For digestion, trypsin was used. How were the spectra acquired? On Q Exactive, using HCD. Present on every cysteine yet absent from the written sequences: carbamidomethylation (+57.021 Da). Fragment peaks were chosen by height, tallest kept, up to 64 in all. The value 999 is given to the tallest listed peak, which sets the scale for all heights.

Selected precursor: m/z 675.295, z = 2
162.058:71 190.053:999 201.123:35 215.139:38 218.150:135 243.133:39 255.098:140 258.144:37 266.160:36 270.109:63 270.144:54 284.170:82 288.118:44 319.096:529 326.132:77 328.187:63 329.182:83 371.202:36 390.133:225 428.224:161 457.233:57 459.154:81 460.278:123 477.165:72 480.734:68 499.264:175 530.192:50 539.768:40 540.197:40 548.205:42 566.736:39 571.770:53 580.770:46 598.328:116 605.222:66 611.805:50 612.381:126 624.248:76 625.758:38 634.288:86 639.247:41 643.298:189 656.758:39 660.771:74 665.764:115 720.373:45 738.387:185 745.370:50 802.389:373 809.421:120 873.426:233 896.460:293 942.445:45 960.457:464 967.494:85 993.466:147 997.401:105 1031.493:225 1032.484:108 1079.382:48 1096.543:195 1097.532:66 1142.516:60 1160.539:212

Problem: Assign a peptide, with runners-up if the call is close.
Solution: [Acetyl]-M[Oxidation]EASAGM[Oxidation]VAGSHK
Match confidence: 99%

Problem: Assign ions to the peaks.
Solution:
- 284.170: y2
- 371.202: y3
- 428.224: y4
- 499.264: y5
- 598.328: y6
- 745.370: y7
- 802.389: y8
- 873.426: y9
- 960.457: y10
- 480.734: y10++
- 1031.493: y11
- 1160.539: y12
- 580.770: y12++
- 190.053: b1
- 319.096: b2
- 390.133: b3
- 477.165: b4
- 548.205: b5
- 605.222: b6
- 266.160: y2-H2O
- 738.387: y8-CH4SO
- 809.421: y9-CH4SO
- 896.460: y10-CH4SO
- 942.445: y10-H2O
- 967.494: y11-CH4SO
- 1096.543: y12-CH4SO
- 1142.516: y12-H2O
- 571.770: y12-H2O++
- 255.098: b2-CH4SO
- 326.132: b3-CH4SO
- 459.154: b4-H2O
- 530.192: b5-H2O
- 162.058: a1
- 643.298: prec-CH4SO++
- 270.109: EAS-H2O internal
- 288.118: EAS internal

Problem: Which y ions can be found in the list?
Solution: y2, y3, y4, y5, y6, y7, y8, y9, y10, y11 and y12.

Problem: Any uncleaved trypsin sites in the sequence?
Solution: None.